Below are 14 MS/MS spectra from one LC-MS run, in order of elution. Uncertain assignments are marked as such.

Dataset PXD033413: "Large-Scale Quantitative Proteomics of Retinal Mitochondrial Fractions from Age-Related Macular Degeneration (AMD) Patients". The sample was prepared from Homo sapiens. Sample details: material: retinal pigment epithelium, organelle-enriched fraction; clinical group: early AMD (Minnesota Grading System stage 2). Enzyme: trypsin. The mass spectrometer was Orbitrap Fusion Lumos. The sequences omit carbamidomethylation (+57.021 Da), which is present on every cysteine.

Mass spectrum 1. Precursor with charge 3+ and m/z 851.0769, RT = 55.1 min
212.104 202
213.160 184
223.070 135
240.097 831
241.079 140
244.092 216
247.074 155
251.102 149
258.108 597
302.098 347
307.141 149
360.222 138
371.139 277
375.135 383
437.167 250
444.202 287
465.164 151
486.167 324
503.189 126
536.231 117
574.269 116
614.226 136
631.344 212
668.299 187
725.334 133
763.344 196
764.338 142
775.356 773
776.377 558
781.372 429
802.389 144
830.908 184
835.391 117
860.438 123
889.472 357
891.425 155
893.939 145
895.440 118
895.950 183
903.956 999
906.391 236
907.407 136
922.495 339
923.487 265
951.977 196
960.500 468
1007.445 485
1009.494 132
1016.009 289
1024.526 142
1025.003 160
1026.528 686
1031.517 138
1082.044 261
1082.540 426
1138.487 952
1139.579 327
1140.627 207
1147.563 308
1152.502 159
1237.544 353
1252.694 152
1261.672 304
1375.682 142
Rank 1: EQMDQISESNHLIHLSNTNNVK
ID confidence: high
Share of listed intensity explained: 49%
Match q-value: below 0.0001
Source protein: Exocyst complex component 1 (EXOC1, Q9NV70)
Stretches of unproven order: E1-Q2, E8-H11, S16-N19, N20-K22
Peak assignments: y16²⁺ (903.956); b2-H2O (240.097); y9 (1026.528); b2 (258.108); y7 (776.377); y17²⁺ (960.500); y19²⁺ 13C (1082.540); int. QMD (375.135); y8 (889.472); b4-H2O (486.167); y20²⁺ (1147.563); y18-NH3²⁺ (1016.009); b3-H2O (371.139); y19²⁺ (1082.044); int. DQ (244.092); b13²⁺ (763.344); y17-NH3²⁺ (951.977); int. MD (247.074); y11 (1252.694); y18²⁺ (1024.526); b2-NH3 (241.079); y3 (360.222); b5-H2O (614.226); y9-NH3 (1009.494); int. QMDQ (503.189); y15²⁺ (860.438); y16-NH3²⁺ (895.440)
Looks chimeric with: GEDYVMTMPYAHCK, 2+, precursor 851.36. Ions: b3 (302.098); y2 (307.141); y3 (444.202); y6 (775.356); y7 (906.391); y8 (1007.445); y9 (1138.487); y10 (1237.544)

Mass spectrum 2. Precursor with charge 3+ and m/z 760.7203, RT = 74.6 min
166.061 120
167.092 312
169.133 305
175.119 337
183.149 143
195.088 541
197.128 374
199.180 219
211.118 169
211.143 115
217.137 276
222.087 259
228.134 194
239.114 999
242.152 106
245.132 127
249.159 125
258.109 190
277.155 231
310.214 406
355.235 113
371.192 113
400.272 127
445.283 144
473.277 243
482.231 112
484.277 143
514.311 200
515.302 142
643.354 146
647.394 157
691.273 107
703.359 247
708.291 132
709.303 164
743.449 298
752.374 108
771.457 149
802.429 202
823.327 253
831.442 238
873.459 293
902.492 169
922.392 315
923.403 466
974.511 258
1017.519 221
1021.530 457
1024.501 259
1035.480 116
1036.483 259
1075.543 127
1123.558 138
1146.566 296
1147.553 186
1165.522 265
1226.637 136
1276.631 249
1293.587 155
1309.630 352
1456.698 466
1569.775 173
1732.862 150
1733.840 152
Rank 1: THPVLYLFYEDMKENPKR
ID confidence: high
Share of listed intensity explained: 34%
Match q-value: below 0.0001
Stretches of unproven order: T1-H2, P3-L5, P16-K17
Peak assignments: b2 (239.114); y11 (1456.698); y16²⁺ (1021.530); int. PVL (310.214); y10 (1309.630); y1 (175.119); y9 (1146.566); int. PVLY (473.277); y8 (1017.519); y4 (514.311); y12 (1569.775); y7 (902.492); a2 (211.118); y13 (1732.862); y6 (771.457); y5 (643.354); y3 (400.272)
Looks chimeric with: LLQEIVDQCMNR, 2+, precursor 759.87. Ions: b3 (355.235); b4 (484.277); y5 (708.291); y6 (823.327); y7 (922.392); y8 (1035.480)

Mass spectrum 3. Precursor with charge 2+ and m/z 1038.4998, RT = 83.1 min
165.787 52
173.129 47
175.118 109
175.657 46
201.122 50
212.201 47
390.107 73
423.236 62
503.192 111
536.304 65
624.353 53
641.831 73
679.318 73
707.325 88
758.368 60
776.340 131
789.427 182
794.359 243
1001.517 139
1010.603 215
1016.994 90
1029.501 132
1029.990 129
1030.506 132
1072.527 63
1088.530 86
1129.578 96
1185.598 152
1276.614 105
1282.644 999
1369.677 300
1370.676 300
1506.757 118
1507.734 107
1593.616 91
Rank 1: TPAGGWHSPPSPDMQELLR
ID confidence: fairly high
Share of listed intensity explained: 66%
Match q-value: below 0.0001
Source protein: WD repeat-containing protein 81 (WDR81, Q562E7)
Stretches of unproven order: T1-W6, P12-D13, M14-L18
Peak assignments: y11 (1282.644); y12 (1369.677); y12 13C (1370.676); b8 (794.359); y6 (789.427); y10 (1185.598); y8 (1001.517); precursor-H2O²⁺ (1029.501); b8-H2O (776.340); precursor-NH3²⁺ (1029.990); y13 (1506.757); y1 (175.118); b7 (707.325); y9 (1088.530); y11²⁺ (641.831)

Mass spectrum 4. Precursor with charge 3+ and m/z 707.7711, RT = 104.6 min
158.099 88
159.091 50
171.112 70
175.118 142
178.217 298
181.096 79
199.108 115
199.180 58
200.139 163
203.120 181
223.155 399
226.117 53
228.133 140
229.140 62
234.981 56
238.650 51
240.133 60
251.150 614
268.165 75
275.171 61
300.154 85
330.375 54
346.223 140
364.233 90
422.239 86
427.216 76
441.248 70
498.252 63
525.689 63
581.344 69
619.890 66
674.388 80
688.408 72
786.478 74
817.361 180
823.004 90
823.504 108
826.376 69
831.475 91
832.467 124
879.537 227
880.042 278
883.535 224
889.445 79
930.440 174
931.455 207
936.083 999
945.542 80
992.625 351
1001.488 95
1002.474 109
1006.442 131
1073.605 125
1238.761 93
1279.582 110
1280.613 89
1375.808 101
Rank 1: HLLLLRPPGAVAPQLLVASR
ID confidence: fairly high
Share of listed intensity explained: 56%
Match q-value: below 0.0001
Source protein: BLOC-2 complex member HPS6 (HPS6, Q86YV9)
Stretches of unproven order: L5-R6, P7-A12, Q14-S19
Peak assignments: y18²⁺ (936.083); b2 (251.150); a2 (223.155); y19²⁺ (992.625); y17²⁺ 13C (880.042); y17²⁺ (879.537); y8 (883.535); y1 (175.118); int. GAV (228.133); b3-H2O (346.223); y16²⁺ 13C (823.504); y14 (1375.808); b12 (1238.761); y16²⁺ (823.004); b3 (364.233); int. PPGAV (422.239); int. VAP (268.165); y7 (786.478); y14²⁺ (688.408); int. AV (171.112); b12²⁺ (619.890); int. PQ (226.117)

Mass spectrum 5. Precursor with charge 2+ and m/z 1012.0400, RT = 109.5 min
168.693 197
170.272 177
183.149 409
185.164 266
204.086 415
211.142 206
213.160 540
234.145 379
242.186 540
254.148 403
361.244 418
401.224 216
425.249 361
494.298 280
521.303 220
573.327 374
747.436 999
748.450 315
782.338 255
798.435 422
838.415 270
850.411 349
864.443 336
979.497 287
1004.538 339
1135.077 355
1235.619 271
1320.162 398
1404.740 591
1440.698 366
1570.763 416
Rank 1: LVLKEDNTFVCTLETLK
ID confidence: fairly high
Share of listed intensity explained: 22%
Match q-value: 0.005
Source protein: BTB/POZ domain-containing protein KCTD4 (KCTD4, Q8WVF5)
Stretches of unproven order: L1-V2, L3-E5, D6-V10, C11-E14, T15-K17
Peak assignments: b2 (213.160); y2-H2O (242.186); y3 (361.244); y12 (1440.698); y7 (864.443); a2 (185.164)

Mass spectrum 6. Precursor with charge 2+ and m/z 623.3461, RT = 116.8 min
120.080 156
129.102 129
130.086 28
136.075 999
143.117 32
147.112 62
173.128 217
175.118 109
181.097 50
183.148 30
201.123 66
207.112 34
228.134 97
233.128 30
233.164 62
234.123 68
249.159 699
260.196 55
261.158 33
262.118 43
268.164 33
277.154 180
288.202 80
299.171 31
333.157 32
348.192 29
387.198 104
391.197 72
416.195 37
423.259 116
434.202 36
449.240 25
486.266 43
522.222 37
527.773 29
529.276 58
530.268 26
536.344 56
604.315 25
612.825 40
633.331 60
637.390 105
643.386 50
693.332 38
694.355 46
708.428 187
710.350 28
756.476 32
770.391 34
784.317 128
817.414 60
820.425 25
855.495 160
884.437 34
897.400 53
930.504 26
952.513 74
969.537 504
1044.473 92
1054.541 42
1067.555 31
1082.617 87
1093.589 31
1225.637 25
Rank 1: YLNFATLYLK
ID confidence: high
Share of listed intensity explained: 66%
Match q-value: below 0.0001
Source protein: Rod cGMP-specific 3',5'-cyclic phosphodiesterase subunit beta (PDE6B, P35913)
Stretches of unproven order: none
Peak assignments: immonium Y (136.075); a2 (249.159); y8 (969.537); y6 (708.428); b2 (277.154); y7 (855.495); immonium F (120.080); y1-H2O (129.102); y3 (423.259); y5 (637.390); int. LN (228.134); y9 (1082.617); y8-NH3 (952.513); b3 (391.197); int. NF-CO (234.123); y1 (147.112); y4 (536.344); y2 (260.196); int. NF (262.118); int. NFAT (434.202); int. NFA (333.157); b6 (710.350); y1-NH3 (130.086); int. ATLY (449.240)
Looks chimeric with: YCGKPYTYAYGLGLNHFVPDR, 4+, precursor 623.55. Ions: y1 (175.118); y3 (387.198); y4 (486.266); y5 (633.331); y6 (770.391); y7 (884.437); y9 (1054.541)

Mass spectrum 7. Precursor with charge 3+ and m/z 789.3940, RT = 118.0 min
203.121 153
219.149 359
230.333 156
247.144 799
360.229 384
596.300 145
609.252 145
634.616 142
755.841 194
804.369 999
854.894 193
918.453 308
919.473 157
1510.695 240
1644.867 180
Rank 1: VFLLGQTPPEDNHPDLSDMLK
ID confidence: fairly high
Share of listed intensity explained: 76%
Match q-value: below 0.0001
Source protein: N-acetyllactosaminide beta-1,3-N-acetylglucosaminyltransferase 2 (B3GNT2, Q9NY97)
Stretches of unproven order: V1-F2, L4-Q6, P9-H13, P14-K21
Peak assignments: y14²⁺ (804.369); b2 (247.144); b3 (360.229); a2 (219.149); y8 (918.453); y13 (1510.695); y13²⁺ (755.841); y15²⁺ (854.894)

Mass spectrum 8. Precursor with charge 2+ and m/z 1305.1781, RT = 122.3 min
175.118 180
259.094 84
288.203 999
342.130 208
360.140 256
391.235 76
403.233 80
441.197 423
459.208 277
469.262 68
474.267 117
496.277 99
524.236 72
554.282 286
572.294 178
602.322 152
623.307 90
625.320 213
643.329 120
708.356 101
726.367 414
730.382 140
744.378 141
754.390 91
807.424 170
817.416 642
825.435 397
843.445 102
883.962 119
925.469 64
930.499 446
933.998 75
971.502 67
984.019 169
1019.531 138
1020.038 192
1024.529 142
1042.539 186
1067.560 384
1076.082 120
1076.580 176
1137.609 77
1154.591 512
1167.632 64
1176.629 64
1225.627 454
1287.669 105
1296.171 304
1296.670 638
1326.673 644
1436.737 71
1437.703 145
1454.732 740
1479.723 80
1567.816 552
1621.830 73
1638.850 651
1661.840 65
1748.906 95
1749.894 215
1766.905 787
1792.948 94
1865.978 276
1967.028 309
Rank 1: EETVLATVQALQTASHLSQQADLR
ID confidence: high
Share of listed intensity explained: 92%
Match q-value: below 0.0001
Source protein: Dolichyl-diphosphooligosaccharide--protein glycosyltransferase subunit 2 (RPN2, P04844)
Stretches of unproven order: none
Peak assignments: y2 (288.203); y16 (1766.905); y13 (1454.732); y15 (1638.850); y12 (1326.673); y7 (817.416); precursor-NH3²⁺ (1296.670); y14 (1567.816); y10 (1154.591); y11 (1225.627); y8 (930.499); b4-H2O (441.197); b7-H2O (726.367); b8-H2O (825.435); y9 (1067.560); y18 (1967.028); precursor-H2O²⁺ (1296.171); b5-H2O (554.282); b4 (459.208); y17 (1865.978); b3 (360.140); y16-NH3 (1749.894); b6-H2O (625.320); b3-H2O (342.130); y19²⁺ 13C (1020.038); b10 (1042.539); y1 (175.118); b5 (572.294); y20²⁺ 13C (1076.580); y18²⁺ (984.019); y5 (602.322); y13-NH3 (1437.703); b10-H2O (1024.529); b7 (744.378); y6 (730.382); y19²⁺ (1019.531); y20²⁺ (1076.082); b6 (643.329); y16²⁺ (883.962); y4 (474.267); b8 (843.445); y16-H2O (1748.906); b17 (1792.948); b2 (259.094); y3 (403.233); b11-H2O (1137.609); y15-NH3 (1621.830); b9 (971.502); b16-H2O (1661.840); y22-NH3²⁺ (1167.632)

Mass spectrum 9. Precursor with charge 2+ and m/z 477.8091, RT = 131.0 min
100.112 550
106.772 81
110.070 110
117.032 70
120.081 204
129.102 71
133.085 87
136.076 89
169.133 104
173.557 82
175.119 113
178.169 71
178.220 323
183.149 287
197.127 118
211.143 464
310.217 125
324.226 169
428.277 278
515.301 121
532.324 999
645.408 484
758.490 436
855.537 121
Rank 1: VPLLPFLR
ID confidence: high
Share of listed intensity explained: 72%
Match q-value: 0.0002
Source protein: Uronyl 2-sulfotransferase (UST, Q9Y2C2)
Stretches of unproven order: P5-L7
Peak assignments: y4 (532.324); y5 (645.408); int. PL (211.143); y6 (758.490); int. PL-CO (183.149); y7²⁺ (428.277); immonium F (120.081); int. PLL (324.226); b3 (310.217); y7 (855.537); y4-NH3 (515.301); b2 (197.127); y1 (175.119); a2 (169.133)

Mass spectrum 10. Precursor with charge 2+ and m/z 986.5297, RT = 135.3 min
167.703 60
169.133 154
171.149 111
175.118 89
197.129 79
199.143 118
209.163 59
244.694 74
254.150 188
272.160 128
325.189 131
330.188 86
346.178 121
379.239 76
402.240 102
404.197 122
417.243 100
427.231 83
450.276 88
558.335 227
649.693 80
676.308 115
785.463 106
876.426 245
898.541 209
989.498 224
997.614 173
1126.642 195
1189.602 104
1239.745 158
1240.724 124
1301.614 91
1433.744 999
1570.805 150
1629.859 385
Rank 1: LASAPVPFTVLSLTGNPCK
ID confidence: fairly high
Share of listed intensity explained: 54%
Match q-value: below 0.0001
Source protein: E3 ubiquitin-protein ligase UBR4 (UBR4, Q5T4S7)
Stretches of unproven order: L1-S3, P5-V6, P7-F8, T9-V10, S12-L13, T14-N16, P17-K19
Peak assignments: y13 (1433.744); y15 (1629.859); y8 (876.426); y9 (989.498); b3-H2O (254.150); int. PV-CO (169.133); b4-H2O (325.189); b3 (272.160); y3 (404.197); int. PFT (346.178); y6 (676.308); y11 (1189.602); int. PV (197.129)
Looks chimeric with: VVMAGNCLEVLNLGVLNR, 2+, precursor 986.03. Ions: y1 (175.118); b2 (199.143); y5 (558.335); y7 (785.463); y8 (898.541); y9 (997.614); y11 (1239.745)

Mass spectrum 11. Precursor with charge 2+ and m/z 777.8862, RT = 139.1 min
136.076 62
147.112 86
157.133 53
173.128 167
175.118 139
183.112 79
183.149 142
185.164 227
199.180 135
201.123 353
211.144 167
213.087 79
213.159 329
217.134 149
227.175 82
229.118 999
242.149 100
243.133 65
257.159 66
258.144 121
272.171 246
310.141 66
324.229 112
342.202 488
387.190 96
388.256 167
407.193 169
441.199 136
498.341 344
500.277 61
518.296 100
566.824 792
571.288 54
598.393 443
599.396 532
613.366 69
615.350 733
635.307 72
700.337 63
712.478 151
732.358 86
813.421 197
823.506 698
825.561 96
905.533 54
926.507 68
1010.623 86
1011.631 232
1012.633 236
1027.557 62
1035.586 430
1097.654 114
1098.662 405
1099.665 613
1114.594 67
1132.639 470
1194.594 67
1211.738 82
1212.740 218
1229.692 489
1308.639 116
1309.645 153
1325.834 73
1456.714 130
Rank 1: (pyro)-QVETSTILENYFK
ID confidence: fairly high
Share of listed intensity explained: 6%
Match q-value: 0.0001
Source protein: Neurobeachin-like protein 1 (NBEAL1, Q6ZS30)
Stretches of unproven order: Q1-T4, N10-F12
Peak assignments: y6 (813.421); b4 (441.199); y1 (147.112); a2 (183.112); y7 (926.507); y9 (1114.594); y5 (700.337); immonium Y (136.076); y8 (1027.557); y4 (571.288)
Looks chimeric with: LVLPPPDPLDLPLR, 2+, precursor 777.96. Ions: y4 (498.341); y7 (823.506); y9 (1035.586); y10 (1132.639); y11 (1229.692)

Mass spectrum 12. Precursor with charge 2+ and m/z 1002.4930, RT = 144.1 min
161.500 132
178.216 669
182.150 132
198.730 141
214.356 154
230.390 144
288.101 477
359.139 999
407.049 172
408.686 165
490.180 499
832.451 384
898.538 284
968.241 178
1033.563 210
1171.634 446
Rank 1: (ac)-MNAMLETPELPAVFDGVK
ID confidence: fairly high
Share of listed intensity explained: 54%
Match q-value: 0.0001
Source protein: Monoacylglycerol lipase ABHD2 (ABHD2, P08910)
Stretches of unproven order: M1-N2, L5-T7, P8-L10, P11-K18
Peak assignments: b3 (359.139); b4 (490.180); b2 (288.101); y11 (1171.634); y8 (832.451)

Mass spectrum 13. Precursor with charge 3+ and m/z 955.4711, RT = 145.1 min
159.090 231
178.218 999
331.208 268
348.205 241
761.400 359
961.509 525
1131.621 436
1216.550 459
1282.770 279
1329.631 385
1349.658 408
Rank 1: LQGTHYSVQSDIWSMGLSLVEMAVGR
ID confidence: low
Peak assignments: y9 (961.509); b11 (1216.550); y11 (1131.621); b12 (1329.631); y7 (761.400); y3 (331.208); immonium W (159.090)

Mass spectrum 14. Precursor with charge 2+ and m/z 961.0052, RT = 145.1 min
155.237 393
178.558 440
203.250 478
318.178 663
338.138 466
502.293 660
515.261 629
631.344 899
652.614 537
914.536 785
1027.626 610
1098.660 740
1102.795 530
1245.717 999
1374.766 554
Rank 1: GPGTSFEFALAIVEALNGK
ID confidence: fairly high
Share of listed intensity explained: 63%
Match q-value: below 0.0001
Source protein: Parkinson disease protein 7 (PARK7, Q99497)
Stretches of unproven order: G1-F6, A11-V13, A15-L16, N17-K19
Peak assignments: y12 (1245.717); y6 (631.344); y9 (914.536); y11 (1098.660); y3 (318.178); y5 (502.293); y10 (1027.626); y13 (1374.766)